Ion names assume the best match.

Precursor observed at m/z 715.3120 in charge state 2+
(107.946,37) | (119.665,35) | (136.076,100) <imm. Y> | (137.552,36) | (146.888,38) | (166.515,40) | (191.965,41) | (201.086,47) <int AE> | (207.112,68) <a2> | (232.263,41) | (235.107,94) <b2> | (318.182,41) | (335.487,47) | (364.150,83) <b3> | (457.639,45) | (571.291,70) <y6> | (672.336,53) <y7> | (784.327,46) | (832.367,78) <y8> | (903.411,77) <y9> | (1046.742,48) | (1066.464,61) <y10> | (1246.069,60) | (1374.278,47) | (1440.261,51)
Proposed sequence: YAEYAC[Carbamidomethyl]TGPGANR [99%]
Formula: C60H88N18O21S
Theoretical neutral mass: 1428.6092 Da
Error: +0.2 ppm
Explained intensity: 53%
Bond coverage: 6 of 12
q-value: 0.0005
Precursor neutral mass: 1428.609 Da
Cleavage: one end was not made by the enzyme
Order not fixed by the main ion series: Y1-A2, G8-R13

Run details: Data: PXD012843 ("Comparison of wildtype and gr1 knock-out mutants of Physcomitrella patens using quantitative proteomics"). organism=Physcomitrium patens. Sample conditions: material: protonema; treatment: low light; mixed genotypes: wild type background (plastid roGFP2 sensor line) and gr1 knockout. Cleavage enzyme: trypsin. Setup: Q Exactive, HCD.